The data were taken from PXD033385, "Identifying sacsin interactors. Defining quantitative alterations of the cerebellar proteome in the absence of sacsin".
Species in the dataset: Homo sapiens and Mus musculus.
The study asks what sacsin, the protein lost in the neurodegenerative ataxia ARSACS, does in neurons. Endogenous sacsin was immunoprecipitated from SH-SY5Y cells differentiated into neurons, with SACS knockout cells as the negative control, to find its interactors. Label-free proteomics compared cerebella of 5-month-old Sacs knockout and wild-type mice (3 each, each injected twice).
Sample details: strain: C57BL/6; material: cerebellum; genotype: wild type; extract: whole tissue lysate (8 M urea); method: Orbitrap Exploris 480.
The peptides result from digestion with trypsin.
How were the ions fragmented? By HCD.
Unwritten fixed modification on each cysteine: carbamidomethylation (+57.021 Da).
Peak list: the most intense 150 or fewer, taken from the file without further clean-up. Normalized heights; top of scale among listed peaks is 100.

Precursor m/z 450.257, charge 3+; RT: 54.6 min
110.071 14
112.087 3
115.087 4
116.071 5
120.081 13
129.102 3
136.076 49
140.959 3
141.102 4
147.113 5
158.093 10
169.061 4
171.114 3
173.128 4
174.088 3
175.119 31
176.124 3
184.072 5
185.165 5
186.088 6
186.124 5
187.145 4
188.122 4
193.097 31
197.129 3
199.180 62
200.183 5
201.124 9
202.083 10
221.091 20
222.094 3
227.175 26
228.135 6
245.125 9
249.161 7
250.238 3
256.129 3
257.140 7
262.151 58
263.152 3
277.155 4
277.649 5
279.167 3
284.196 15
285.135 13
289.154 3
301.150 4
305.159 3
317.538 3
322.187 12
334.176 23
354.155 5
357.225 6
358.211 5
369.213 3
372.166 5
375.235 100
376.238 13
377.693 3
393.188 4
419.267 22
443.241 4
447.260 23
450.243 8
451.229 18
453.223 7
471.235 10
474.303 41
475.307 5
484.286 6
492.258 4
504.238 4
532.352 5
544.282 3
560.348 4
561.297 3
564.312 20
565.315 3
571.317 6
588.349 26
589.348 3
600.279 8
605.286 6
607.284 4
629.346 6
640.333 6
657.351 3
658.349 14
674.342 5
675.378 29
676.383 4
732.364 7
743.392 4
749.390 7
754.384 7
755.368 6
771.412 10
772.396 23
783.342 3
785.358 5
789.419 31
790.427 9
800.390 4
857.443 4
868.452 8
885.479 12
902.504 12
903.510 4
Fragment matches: 375.235 (y3); 199.180 (a2); 262.151 (y2); 136.076 (Y immonium); 474.303 (y4); 175.119 (y1); 789.419 (y7); 193.097 (internal-GY-CO); 675.378 (y6); 227.175 (b2); 588.349 (y5); 447.260 (b4); 772.396 (y7-NH3); 334.176 (internal-LGY); 419.267 (a4); 221.091 (internal-GY); 284.196 (b3); 658.349 (y6-NH3); 376.238 (y3 iso1); 885.479 (y8-NH3); 902.504 (y8); 771.412 (y7-H2O); 202.083 (internal-NS); 158.093 (y1-NH3); 245.125 (y2-NH3); 201.124 (internal-LS); 790.427 (y7 iso1); 249.161 (internal-YL-CO); 228.135 (internal-LN); 571.317 (y5-NH3); 357.225 (y3-H2O); 532.352 (a5); 475.307 (y4 iso1); 200.183 (a2 iso1); 358.211 (y3-NH3); 184.072 (internal-NS-H2O); 560.348 (b5); 903.510 (y8 iso1); 857.443 (b8-H2O); 676.383 (y6 iso1); 443.241 (y8-NH3++); 173.128 (internal-LS-CO); 188.122 (y3++); 277.155 (internal-YL); 301.150 (internal-SNV); 589.348 (y5 iso1); 174.088 (internal-NS-CO); 176.124 (y1 iso1); 171.114 (internal-LG); 112.087 (R-NH3 immonium); 222.094 (internal-GY iso1); 263.152 (y2 iso1)
Peptide: ILGYLNSNVLSR
ID confidence: 99%
Share of listed intensity explained: 72%
Bonds covered: 10 of 11
From protein: Sodium-dependent neutral amino acid transporter SLC6A17 (Slc6a17, Q8BJI1)
Position in protein: 374-385